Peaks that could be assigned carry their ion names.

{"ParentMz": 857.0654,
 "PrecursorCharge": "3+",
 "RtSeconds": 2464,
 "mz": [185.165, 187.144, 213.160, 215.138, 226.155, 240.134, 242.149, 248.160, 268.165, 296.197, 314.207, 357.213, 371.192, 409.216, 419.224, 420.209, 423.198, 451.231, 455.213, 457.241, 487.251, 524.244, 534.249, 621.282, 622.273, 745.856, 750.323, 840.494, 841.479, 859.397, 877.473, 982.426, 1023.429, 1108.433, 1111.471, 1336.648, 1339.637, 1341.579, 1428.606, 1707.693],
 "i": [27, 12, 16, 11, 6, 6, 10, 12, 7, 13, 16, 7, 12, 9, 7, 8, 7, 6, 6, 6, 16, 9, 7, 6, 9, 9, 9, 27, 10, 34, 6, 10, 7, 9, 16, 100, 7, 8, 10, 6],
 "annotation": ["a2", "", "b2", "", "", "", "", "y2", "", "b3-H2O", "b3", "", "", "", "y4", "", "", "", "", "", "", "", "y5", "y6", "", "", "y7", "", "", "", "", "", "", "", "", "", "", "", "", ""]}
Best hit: VITIVHSNPKDEENDQESDGNTK (90%)
Molecular formula: C105H169N31O44; Theoretical neutral mass: 2568.1940 Da; Mass error: -7.6 ppm; Intensity explained: 22%; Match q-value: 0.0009

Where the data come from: Sample organism: Schistosoma mansoni. Recorded for this sample: material: male posterior third (back end); time: adult, 45 days after mouse infection; sex: male. The proteins were cleaved with trypsin.